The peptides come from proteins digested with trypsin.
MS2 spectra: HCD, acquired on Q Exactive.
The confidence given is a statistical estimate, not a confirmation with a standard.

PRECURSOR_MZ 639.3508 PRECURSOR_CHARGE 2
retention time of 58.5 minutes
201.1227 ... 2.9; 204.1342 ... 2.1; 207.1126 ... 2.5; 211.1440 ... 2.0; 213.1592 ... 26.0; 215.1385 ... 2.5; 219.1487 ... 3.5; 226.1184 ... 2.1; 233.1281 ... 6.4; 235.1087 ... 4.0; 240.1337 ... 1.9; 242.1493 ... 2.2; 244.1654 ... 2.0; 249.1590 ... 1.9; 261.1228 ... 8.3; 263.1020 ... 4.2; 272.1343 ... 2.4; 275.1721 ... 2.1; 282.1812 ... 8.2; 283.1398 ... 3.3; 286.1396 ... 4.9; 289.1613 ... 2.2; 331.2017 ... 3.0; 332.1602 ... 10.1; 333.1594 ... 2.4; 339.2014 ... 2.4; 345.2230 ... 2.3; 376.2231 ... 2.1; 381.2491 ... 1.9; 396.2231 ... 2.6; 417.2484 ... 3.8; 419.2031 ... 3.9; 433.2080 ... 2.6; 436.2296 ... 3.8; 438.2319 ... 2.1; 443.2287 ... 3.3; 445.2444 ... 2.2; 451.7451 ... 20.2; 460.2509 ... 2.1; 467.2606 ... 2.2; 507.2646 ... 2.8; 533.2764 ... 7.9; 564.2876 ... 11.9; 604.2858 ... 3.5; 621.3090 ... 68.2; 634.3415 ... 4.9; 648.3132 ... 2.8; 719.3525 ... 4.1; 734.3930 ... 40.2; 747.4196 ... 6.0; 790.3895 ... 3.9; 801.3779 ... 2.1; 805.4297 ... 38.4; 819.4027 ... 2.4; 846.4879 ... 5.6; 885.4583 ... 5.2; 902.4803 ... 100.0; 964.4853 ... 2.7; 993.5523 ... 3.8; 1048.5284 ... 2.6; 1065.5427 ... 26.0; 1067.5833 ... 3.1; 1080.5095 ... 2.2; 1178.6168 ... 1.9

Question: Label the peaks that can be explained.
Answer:
m/z 902.4803: y10
m/z 621.3090: y7
m/z 734.3930: y8
m/z 805.4297: y9
m/z 1065.5427: y11
m/z 213.1592: b2
m/z 451.7451: y10^2
m/z 564.2876: y6
m/z 332.1602: internal YPA
m/z 261.1228: internal YP
m/z 282.1812: internal PAI
m/z 533.2764: y11^2
m/z 233.1281: internal YP-CO
m/z 885.4583: y10-NH3
m/z 419.2031: y4-NH3
m/z 436.2296: y4
m/z 604.2858: y7-NH3
m/z 443.2287: y10-NH3^2
m/z 507.2646: y5
m/z 396.2231: internal PAIGG
m/z 1048.5284: y11-NH3
m/z 272.1343: y3-NH3
m/z 339.2014: internal PAIG
m/z 467.2606: internal PAIGGA
m/z 289.1613: y3
m/z 445.2444: internal IYPA
m/z 242.1493: internal AIG
m/z 376.2231: b3

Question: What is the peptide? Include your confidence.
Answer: VIYPAIGGAFGGR [99%]

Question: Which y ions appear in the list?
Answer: y3, y4, y5, y6, y7, y8, y9, y10 and y11.

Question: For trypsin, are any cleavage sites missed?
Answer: No.

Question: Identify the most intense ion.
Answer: Ion y10 is the peak at m/z 902.4803: the last 10 residues (PAIGGAFGGR), charge 1+.

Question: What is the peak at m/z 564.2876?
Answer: m/z 564.2876 is labelled y6, which refers to the last 6 residues (GAFGGR), charge 1+.